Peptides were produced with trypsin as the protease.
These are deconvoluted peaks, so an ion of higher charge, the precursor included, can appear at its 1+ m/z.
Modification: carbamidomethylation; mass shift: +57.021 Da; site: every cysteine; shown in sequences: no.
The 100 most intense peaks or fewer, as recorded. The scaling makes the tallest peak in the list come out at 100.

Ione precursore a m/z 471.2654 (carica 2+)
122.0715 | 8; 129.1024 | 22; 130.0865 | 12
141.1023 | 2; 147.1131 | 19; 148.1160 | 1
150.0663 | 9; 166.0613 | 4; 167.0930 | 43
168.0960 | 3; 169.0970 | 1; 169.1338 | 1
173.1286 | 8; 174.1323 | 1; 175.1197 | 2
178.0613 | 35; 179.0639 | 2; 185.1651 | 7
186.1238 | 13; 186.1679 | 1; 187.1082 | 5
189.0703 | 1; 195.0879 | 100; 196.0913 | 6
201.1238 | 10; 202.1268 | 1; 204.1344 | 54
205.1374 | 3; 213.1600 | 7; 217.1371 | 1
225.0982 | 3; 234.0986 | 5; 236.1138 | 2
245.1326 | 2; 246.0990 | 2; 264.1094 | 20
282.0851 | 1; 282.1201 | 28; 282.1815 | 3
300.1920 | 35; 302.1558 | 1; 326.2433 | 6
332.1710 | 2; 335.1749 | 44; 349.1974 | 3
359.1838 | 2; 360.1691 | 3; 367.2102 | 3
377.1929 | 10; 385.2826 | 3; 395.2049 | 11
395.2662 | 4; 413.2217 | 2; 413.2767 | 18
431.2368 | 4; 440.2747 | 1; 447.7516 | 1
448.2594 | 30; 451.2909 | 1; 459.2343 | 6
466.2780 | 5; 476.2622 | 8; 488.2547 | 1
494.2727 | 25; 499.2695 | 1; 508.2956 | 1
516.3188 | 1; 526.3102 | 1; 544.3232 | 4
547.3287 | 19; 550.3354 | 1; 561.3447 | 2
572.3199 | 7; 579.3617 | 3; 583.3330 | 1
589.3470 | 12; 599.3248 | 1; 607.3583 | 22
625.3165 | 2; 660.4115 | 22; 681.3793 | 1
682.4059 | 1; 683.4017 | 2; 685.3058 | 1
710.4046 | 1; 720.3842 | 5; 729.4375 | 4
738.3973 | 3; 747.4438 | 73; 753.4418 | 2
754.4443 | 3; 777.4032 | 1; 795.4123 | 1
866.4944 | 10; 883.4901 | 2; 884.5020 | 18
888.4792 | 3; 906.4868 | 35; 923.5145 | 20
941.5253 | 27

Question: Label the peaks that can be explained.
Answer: 147.1131 y1 +K, 204.1344 y2 +G, 335.1749 y3 +M, 448.2594 y4 +L, 547.3287 y5 +V, 660.4115 y6 +I, 747.4438 y7 +S, 884.5020 y8 +H, 195.0879 b2 +GH, 282.1201 b3 +S, 395.2049 b4 +I, 494.2727 b5 +V, 607.3583 b6 +L, 738.3973 b7 +M, 795.4123 b8 +G, 129.1024 y1-H2O, 130.0865 y1-NH3, 186.1238 y2-H2O, 187.1082 y2-NH3, 431.2368 y4-NH3, 729.4375 y7-H2O, 866.4944 y8-H2O, 264.1094 b3-H2O, 377.1929 b4-H2O, 476.2622 b5-H2O, 589.3470 b6-H2O, 720.3842 b7-H2O, 777.4032 b8-H2O, 167.0930 a2, 367.2102 a4, 466.2780 a5, 579.3617 a6, 710.4046 a7, 941.5253 parent, 173.1286 internal SI-CO, 185.1651 internal IV-CO, 189.0703 internal MG, 201.1238 internal SI, 213.1600 internal IV, 217.1371 internal LM-CO, 225.0982 internal HS, 245.1326 internal LM, 282.1815 internal SIV-H2O, 300.1920 internal SIV, 302.1558 internal LMG, 326.2433 internal IVL, 413.2767 internal SIVL, 148.1160 y1 iso1, 168.0960 a2 iso1, 174.1323 internal SI-CO iso1, 186.1679 internal IV-CO iso1, 196.0913 b2 iso1, 202.1268 internal SI iso1, 205.1374 y2 iso1

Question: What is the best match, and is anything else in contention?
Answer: {"GHSIVLMGK": "almost certain"}

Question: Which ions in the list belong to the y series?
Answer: y1, y2, y3, y4, y5, y6, y7 and y8.